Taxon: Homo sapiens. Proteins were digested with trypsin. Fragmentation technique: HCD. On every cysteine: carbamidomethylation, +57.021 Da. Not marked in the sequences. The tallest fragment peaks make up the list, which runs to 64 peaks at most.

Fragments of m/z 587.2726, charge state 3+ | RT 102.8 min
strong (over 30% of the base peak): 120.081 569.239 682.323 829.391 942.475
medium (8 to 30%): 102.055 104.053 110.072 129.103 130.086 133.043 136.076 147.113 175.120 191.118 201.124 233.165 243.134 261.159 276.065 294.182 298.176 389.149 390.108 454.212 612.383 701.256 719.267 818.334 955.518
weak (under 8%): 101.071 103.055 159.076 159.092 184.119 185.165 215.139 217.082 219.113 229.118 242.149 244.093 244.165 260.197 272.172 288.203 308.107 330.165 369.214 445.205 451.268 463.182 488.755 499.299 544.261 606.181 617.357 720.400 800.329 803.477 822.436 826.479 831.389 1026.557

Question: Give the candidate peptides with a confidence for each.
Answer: GGCDSELVIFLDCFK, 99%

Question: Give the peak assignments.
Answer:
* 102.06 = imm(E)
* 120.08 = imm(F)
* 129.10 = y1-H2O
* 130.09 = y1-NH3
* 133.04 = imm(C(cam))
* 147.11 = y1
* 201.12 = int. LD-CO
* 215.14 = int. EL-CO
* 217.08 = int. SE
* 229.12 = int. LD
* 233.17 = int. IF-CO
* 243.13 = int. EL
* 261.16 = int. IF
* 276.07 = int. CD
* 294.18 = y2
* 308.11 = int. CF
* 330.17 = int. SEL
* 389.15 = int. LDC
* 390.11 = b4
* 454.21 = y3
* 569.24 = y4
* 606.18 = b6
* 682.32 = y5
* 701.26 = b7-H2O
* 719.27 = b7
* 800.33 = b8-H2O
* 818.33 = b8
* 829.39 = y6
* 942.48 = y7

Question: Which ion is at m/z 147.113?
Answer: Peak m/z 147.113 -> y1: the last residue (K), charge 1+.

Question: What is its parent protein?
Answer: 2'-5'-oligoadenylate synthase 3 (OAS3, Q9Y6K5), residues 71 to 85.

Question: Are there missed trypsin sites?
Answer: None present.